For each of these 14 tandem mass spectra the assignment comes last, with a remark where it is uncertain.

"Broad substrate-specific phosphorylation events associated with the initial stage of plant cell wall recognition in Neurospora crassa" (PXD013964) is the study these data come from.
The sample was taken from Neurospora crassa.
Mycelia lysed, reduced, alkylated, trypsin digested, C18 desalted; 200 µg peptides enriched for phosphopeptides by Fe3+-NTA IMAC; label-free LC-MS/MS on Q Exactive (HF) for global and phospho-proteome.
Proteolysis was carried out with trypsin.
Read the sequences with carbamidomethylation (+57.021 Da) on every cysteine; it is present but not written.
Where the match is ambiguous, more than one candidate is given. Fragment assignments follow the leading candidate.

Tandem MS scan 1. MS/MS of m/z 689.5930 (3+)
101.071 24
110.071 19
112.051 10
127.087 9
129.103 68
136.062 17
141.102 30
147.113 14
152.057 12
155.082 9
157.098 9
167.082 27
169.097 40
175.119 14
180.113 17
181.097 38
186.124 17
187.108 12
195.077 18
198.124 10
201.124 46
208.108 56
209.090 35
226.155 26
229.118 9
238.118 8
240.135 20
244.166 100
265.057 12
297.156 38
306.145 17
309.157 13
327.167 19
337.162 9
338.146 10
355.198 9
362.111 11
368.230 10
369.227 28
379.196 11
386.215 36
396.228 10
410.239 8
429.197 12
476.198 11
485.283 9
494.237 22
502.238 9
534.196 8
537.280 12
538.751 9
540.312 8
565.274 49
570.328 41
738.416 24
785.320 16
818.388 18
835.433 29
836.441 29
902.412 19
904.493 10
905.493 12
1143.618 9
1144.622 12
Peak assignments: y1 147.11, y2 244.17, y9^2 534.20, b2 229.12, b4 494.24, b5 565.27, y1-18 129.10, y2-18 226.16, y7-98 785.32, b9-98 902.41, a2 201.12, a5 537.28, int. QHA 337.16, immonium Q 101.07, immonium H 110.07
Call: DIQHAPGS(ph)NPSS(ph)GFST(ph)PK (35%); or DIQHAPGS(ph)NPSSGFS(ph)T(ph)PK (15%); or DIQHAPGS(ph)NPSS(ph)GFS(ph)TPK (15%); or DIQHAPGS(ph)NPS(ph)SGFST(ph)PK (5%)
Same sequence; the site is what is uncertain.

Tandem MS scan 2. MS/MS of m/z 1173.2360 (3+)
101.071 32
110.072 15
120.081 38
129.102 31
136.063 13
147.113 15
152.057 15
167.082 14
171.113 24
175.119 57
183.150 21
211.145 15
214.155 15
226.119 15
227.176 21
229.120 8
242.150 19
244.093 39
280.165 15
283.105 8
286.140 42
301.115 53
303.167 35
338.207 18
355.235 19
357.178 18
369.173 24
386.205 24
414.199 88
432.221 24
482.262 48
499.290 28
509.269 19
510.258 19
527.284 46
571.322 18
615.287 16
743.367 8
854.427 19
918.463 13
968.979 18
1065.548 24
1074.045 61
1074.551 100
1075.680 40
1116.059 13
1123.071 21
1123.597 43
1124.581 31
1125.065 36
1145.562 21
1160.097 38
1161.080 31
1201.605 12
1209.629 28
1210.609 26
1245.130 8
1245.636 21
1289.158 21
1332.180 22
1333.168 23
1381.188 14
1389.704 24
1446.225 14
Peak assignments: y1 175.12, y3 432.22, b2 171.11, b3 286.14, b4 414.20, b5 527.28, y5-98 615.29, y16-98^2 854.43, y18-98^2 918.46, y19-98^2 968.98, y21-98^2 1074.05, y22-98^2 1124.58, y23-98^2 1160.10, y24-98^2 1209.63, y27-98^2 1332.18, y29-98^2 1446.23, b5-18 509.27, b5-17 510.26, a4 386.21, a5 499.29, int. AVA 242.15, int. GDQ 301.12, int. QLL 355.24, int. DQL 357.18, immonium Q 101.07, immonium F 120.08, y21-98^2 isotope 1074.55
Call: LGDQLLDSSAVATPLTGAGGSSTFSLVTRNS(ph)QER picked at isotope +2 (60%); or LGDQLLDSSAVATPLTGAGGSSTFS(ph)LVTRNSQER picked at isotope +2 (10%); or LGDQLLDSSAVATPLTGAGGSS(ph)TFSLVTRNSQER picked at isotope +2 (10%); or LGDQLLDSSAVATPLTGAGGS(ph)STFSLVTRNSQER picked at isotope +2 (10%)
Same sequence; the site is what is uncertain.

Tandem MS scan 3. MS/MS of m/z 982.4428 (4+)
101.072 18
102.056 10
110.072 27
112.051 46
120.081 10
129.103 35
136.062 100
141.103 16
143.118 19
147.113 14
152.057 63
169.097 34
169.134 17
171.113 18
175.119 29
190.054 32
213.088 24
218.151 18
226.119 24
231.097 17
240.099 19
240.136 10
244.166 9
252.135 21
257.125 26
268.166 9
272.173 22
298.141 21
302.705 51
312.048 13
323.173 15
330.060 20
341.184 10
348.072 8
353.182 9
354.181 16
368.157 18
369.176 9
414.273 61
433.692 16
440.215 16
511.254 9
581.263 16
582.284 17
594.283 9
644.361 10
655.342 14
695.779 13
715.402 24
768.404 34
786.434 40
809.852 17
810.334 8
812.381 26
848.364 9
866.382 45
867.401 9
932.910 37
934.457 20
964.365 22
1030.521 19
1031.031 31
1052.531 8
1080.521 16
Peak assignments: y1 147.11, y2 218.15, y4 414.27, y6 644.36, y7 715.40, y8 786.43, b2 169.10, b3 298.14, b4 369.18, b5 440.22, b6 511.25, b7 582.28, b9 812.38, y1-18 129.10, a2 141.10, a4 341.18, int. PAA 240.14, int. PVA 268.17, immonium E 102.06
Call: APEAAAATEPATEAAAET(ph)PATEETPAAT(ph)EEVAATEPVAK picked at isotope +2 (25%); or APEAAAATEPATEAAAETPATEET(ph)PAAT(ph)EEVAATEPVAK picked at isotope +2 (20%); or APEAAAATEPATEAAAET(ph)PATEET(ph)PAATEEVAATEPVAK picked at isotope +2 (15%); or APEAAAATEPAT(ph)EAAAETPATEETPAAT(ph)EEVAATEPVAK picked at isotope +2 (10%)
Same sequence; the site is what is uncertain.

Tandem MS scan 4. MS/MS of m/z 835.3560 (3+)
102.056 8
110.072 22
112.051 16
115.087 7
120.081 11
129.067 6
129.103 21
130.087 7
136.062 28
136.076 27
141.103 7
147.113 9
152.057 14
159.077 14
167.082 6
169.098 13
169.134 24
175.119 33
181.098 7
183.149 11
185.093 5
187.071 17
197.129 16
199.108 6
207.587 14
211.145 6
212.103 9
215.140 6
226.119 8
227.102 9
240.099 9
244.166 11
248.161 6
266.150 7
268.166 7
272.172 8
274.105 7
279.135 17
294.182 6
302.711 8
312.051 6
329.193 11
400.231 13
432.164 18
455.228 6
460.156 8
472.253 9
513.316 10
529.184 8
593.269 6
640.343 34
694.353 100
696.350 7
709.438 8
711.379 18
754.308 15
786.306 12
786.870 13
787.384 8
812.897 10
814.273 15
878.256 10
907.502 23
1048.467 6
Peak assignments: y1 175.12, y4 472.25, y6 640.34, y7 711.38, y9 907.50, b2 212.10, y4-17 455.23, y7-17 694.35, int. PAP 266.15, int. PVA 268.17, immonium E 102.06, immonium Y 136.08
Call: NPSSQS(ph)LNSVGDYS(ph)PVAPAPAER picked at isotope +1 (20%); or NPSSQSLNS(ph)VGDYS(ph)PVAPAPAER picked at isotope +1 (20%); or NPSS(ph)QSLNSVGDYS(ph)PVAPAPAER picked at isotope +1 (10%); or NPS(ph)SQSLNSVGDYS(ph)PVAPAPAER picked at isotope +1 (10%)
Same sequence; the site is what is uncertain.

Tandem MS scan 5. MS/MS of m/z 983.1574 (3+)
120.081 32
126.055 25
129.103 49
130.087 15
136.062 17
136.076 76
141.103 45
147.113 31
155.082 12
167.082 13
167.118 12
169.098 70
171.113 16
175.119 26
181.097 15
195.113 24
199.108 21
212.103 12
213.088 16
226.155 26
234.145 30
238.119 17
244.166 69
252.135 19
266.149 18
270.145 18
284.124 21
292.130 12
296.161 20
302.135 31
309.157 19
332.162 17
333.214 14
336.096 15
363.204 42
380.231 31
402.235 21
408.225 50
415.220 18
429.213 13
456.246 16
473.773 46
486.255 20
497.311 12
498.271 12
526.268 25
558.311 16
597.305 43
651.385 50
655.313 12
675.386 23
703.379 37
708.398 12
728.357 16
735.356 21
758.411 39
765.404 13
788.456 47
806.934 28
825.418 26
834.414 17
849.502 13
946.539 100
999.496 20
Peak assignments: y1 147.11, y2 234.15, y3 333.21, y8 788.46, y15^2 758.41, y16^2 806.93, b3 336.10, y1-18 129.10, y1-17 130.09, b2-98 167.08, b3-98 238.12, b9-98 834.41, int. PAP 266.15, int. PAY 332.16, int. PAPP 363.20, int. PPAY 429.21, int. PTSAV 456.25, int. PPPAY 526.27, int. PPPAYA 597.31, int. PPPAYE 655.31, immonium Y 136.08
Call: S(ph)PAPPPAYAPAYAPPPAYEAVPTSAVVSK picked at isotope +1 (80%)

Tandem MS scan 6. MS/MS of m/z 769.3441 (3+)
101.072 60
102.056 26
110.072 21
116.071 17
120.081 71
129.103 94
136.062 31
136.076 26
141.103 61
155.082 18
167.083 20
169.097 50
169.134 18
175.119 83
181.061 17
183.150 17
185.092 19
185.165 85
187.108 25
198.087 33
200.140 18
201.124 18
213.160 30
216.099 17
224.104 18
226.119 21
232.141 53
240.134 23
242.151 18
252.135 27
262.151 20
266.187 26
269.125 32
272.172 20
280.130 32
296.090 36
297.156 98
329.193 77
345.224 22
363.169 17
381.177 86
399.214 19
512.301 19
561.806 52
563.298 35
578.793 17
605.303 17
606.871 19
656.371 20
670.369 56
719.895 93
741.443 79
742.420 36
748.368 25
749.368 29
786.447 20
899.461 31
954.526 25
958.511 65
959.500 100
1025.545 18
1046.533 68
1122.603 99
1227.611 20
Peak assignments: y1 175.12, y2 262.15, y3 399.21, y4 512.30, y9 954.53, y10 1025.55, y11 1122.60, y11^2 561.81, a1 102.06, immonium Q 101.07, immonium H 110.07
Call: ES(ph)DIEAGDSSLPAGSQAVIHSR (55%); or ESDIEAGDS(ph)SLPAGSQAVIHSR (15%); or ESDIEAGDSS(ph)LPAGSQAVIHSR (15%)
Same sequence; the site is what is uncertain.

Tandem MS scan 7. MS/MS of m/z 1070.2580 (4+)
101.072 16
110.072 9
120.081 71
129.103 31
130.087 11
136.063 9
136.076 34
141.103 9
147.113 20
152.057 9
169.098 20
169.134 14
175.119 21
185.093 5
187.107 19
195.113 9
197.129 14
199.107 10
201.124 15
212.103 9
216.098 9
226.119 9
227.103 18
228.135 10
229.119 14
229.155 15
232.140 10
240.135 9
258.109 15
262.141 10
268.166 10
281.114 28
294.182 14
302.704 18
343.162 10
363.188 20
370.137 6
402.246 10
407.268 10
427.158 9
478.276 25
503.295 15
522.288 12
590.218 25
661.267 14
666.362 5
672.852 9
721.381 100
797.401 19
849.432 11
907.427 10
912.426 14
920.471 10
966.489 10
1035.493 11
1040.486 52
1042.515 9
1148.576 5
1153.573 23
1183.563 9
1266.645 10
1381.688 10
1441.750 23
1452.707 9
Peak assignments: y1 147.11, y2 262.14, y3 363.19, y8 849.43, y9 920.47, y10 1035.49, y11 1148.58, y13^2 672.85, y14 1441.75, y14^2 721.38, b3 343.16, y1-18 129.10, y1-17 130.09, a2 187.11, int. PPV 294.18, int. IPPV 407.27, immonium Q 101.07, immonium H 110.07, immonium Y 136.08
Call: DVQESTSM(ox)VPNS(ph)PAIPSHIQTENYIPPVLDASSQAITDK picked at isotope +2 (25%); or DVQESTSM(ox)VPNSPAIPSHIQTENY(ph)IPPVLDASSQAITDK picked at isotope +2 (20%); or DVQES(ph)TSM(ox)VPNSPAIPSHIQTENYIPPVLDASSQAITDK picked at isotope +2 (15%); or DVQESTS(ph)M(ox)VPNSPAIPSHIQTENYIPPVLDASSQAITDK picked at isotope +2 (15%)
Same sequence; the site is what is uncertain.

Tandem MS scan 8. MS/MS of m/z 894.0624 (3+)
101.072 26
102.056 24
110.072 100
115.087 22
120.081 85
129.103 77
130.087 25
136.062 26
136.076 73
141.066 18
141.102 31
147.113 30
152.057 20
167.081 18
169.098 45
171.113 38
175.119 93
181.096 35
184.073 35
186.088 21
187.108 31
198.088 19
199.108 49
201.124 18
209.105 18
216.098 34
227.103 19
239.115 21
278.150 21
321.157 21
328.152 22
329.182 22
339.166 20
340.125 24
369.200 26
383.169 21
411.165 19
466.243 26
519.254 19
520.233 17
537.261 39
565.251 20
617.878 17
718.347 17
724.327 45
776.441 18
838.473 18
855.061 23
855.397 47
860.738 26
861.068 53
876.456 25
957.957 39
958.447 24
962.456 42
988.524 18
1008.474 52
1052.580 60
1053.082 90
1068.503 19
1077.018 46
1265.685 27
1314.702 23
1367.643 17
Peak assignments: y1 175.12, y3 466.24, y5 724.33, b3 186.09, b7 565.25, y15-98^2 957.96, y16-98^2 1008.47, y17-98^2 1077.02, b5-17 340.13, b6-17 411.17, prec-98^3 860.74, immonium Q 101.07, immonium E 102.06, immonium H 110.07, immonium F 120.08, immonium Y 136.08, prec-98^3 isotope 861.07
Call: GGAGNAHTYTQRPTLS(ph)FDEEYQR picked at isotope +2 (60%); or GGAGNAHTYTQRPT(ph)LSFDEEYQR picked at isotope +2 (5%)
Same sequence; the site is what is uncertain.

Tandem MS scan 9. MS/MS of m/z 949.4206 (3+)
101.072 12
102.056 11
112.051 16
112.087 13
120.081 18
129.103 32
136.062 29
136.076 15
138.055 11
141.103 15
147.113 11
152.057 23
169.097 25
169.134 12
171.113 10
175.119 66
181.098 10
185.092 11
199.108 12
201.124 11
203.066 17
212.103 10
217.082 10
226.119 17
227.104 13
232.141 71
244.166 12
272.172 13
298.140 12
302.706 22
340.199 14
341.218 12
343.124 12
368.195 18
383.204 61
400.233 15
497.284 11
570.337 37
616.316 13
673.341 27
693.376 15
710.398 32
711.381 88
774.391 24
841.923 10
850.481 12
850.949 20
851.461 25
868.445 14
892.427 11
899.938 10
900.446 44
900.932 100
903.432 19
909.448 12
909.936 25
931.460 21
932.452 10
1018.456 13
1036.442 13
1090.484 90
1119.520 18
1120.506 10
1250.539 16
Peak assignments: y1 175.12, y5 616.32, y6 673.34, y7 774.39, y8 903.43, y9 1018.46, y10 1119.52, y11 1250.54, b11 1036.44, b5-98 368.20, a2 129.10, immonium Q 101.07, immonium E 102.06, immonium R-17 112.09
Call: VGAGT(ph)PVTSDAVSDASVMTDETGGQQQR picked at isotope +2 (70%); or VGAGTPVTS(ph)DAVSDASVMTDETGGQQQR picked at isotope +2 (5%); or VGAGTPVT(ph)SDAVSDASVMTDETGGQQQR picked at isotope +2 (5%)
Same sequence; the site is what is uncertain.

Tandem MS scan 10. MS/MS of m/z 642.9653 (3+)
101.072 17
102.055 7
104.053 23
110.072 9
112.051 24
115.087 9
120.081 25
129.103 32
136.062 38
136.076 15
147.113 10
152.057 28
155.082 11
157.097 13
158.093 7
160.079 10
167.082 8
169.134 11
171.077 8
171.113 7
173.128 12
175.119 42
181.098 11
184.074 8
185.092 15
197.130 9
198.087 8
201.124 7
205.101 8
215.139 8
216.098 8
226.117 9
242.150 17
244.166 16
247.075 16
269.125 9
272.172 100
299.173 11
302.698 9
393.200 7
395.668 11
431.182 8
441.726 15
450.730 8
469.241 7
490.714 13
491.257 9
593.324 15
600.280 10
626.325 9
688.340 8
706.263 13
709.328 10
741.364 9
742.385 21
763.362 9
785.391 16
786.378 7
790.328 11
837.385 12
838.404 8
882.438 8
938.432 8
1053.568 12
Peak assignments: y1 175.12, y10^2 490.71, y1-17 158.09, y8-98 688.34, y9-98 785.39, y9-98^2 393.20, y10-98 882.44, y10-98^2 441.73, y18-18^2 838.40, b7-18 600.28, a2 205.10, immonium Q 101.07, immonium M 104.05
Call: MTAGTGVLQSPPGTS(ph)AGASR picked at isotope +1 (35%); or MTAGTGVLQSPPGT(ph)SAGASR picked at isotope +1 (15%); or MTAGTGVLQSPPGTSAGAS(ph)R picked at isotope +1 (5%)
Same sequence; the site is what is uncertain.

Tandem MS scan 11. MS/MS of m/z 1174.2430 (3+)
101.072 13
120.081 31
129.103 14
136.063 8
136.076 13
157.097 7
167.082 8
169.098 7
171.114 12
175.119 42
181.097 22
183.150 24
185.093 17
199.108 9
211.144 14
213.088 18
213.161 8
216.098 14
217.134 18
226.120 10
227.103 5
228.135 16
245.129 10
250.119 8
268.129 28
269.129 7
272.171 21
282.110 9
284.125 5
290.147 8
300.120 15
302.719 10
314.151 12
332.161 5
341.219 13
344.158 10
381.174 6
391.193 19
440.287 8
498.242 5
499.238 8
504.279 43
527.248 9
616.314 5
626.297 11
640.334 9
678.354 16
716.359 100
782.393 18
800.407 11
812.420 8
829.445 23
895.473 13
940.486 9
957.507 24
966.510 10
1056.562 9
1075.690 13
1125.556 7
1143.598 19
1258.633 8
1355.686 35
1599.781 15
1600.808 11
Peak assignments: y1 175.12, y2 290.15, y3 391.19, y4 504.28, y6 716.36, y7 829.45, y8 957.51, y9 1056.56, y10 1143.60, y11 1258.63, y12 1355.69, y12^2 678.35, y14^2 800.41, y7-17 812.42, y8-17 940.49, b2-98 185.09, int. GV-28 129.10, int. GV 157.10, int. PT-28 171.11, int. PT-18 181.10, int. PL-28 183.15, int. PT 199.11, int. PL 211.14, int. PD 213.09, int. VL 213.16, int. SQ 216.10, int. PF-28 217.13, int. QP 226.12, int. VQ 228.14, int. PF 245.13, int. PDS-18 282.11, int. PDS 300.12, int. PSF-18 314.15, int. PSF 332.16, int. VQL 341.22, int. SQQ 344.16, int. PDSVQ 527.25, int. PDSVQL 640.33, immonium Q 101.07, immonium F 120.08
Call: TT(ph)PSFGAGVLASQQPLPTSPFPDSVQLPDITDR picked at isotope +1 (60%); or T(ph)TPSFGAGVLASQQPLPTSPFPDSVQLPDITDR picked at isotope +1 (15%); or TTPSFGAGVLASQQPLPTS(ph)PFPDSVQLPDITDR picked at isotope +1 (5%)
Same sequence; the site is what is uncertain.

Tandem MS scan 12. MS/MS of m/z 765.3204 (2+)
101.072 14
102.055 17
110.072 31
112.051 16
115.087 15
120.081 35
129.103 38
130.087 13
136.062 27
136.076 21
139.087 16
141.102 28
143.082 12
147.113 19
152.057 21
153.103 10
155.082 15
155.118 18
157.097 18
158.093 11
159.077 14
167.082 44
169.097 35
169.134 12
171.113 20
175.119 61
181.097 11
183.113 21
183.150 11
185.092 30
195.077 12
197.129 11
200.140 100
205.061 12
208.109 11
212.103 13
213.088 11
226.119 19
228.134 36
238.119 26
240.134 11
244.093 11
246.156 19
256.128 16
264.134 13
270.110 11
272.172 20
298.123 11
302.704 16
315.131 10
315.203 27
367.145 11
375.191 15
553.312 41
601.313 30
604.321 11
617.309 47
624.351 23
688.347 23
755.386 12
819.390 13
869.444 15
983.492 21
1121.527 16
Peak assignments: y1 175.12, y5 617.31, y6 688.35, y7 819.39, b2 228.13, y1-17 158.09, y5-64 553.31, y6-64 624.35, y7-64 755.39, a2 200.14
Call: NIS(ph)SPMMAPPM(ox)TR picked at isotope +1 (25%)

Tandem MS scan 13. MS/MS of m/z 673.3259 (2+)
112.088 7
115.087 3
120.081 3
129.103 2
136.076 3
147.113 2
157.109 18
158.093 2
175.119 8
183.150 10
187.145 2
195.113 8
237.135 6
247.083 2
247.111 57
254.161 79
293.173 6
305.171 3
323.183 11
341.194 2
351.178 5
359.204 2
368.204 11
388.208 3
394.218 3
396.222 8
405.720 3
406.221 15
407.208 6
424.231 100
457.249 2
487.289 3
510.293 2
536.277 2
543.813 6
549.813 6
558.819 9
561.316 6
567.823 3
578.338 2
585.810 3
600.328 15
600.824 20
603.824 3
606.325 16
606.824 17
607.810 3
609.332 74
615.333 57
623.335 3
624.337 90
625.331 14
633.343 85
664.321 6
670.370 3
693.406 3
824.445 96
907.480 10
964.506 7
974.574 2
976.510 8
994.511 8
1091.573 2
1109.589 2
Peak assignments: y2 247.11, y4 457.25, y6 670.37, y8 824.45, b2 254.16, b3 341.19, y9-98 907.48, y10-98 994.51, y11-98 1091.57, b2-17 237.14, b3-18 323.18, b4-98 424.23, b11-98^2 549.81, prec-98^2 624.34, prec-18^2 664.32, int. PGGR 368.20, int. PGGRPI 578.34, immonium R-17 112.09
Call: RPST(ph)PGGRPIPM (98%)
Theoretical neutral mass: 1344.6374 Da
Error: -0.1 ppm
Intensity explained: 51%
Cleavage: one end was not made by the enzyme

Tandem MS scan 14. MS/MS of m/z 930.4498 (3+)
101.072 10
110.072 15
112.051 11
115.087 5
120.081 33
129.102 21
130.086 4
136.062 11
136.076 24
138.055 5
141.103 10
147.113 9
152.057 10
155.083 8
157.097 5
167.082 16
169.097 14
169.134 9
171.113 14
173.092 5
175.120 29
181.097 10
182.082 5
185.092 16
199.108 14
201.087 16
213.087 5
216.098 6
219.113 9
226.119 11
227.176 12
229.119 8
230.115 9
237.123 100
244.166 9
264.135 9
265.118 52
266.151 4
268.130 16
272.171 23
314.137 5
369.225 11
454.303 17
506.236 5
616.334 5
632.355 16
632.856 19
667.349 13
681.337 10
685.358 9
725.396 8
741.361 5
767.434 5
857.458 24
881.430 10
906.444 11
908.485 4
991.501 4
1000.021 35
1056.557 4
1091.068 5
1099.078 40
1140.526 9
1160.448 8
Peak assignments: y1 175.12, y2 272.17, y3 369.23, y7 725.40, y17^2 906.44, b2 265.12, y12-98^2 616.33, y17-98^2 857.46, y20-98^2 1000.02, y22-98^2 1099.08, a2 237.12, int. PA-28 141.10, int. TA-18 155.08, int. PS-28 157.10, int. PS-18 167.08, int. PA 169.10, int. AV 171.11, int. TA 173.09, int. PT-18 181.10, int. PS 185.09, int. PT 199.11, int. DP 213.09, int. SQ 216.10, int. QP 226.12, int. ID 229.12, int. APP 266.15, int. DPT 314.14, immonium Q 101.07, immonium Y 136.08
Call: TYIDPTPSTPAVSQPPSRS(ph)PSTAPPR picked at isotope +2 (70%); or TYIDPTPSTPAVSQPPS(ph)RSPSTAPPR picked at isotope +2 (15%)
Same sequence; the site is what is uncertain.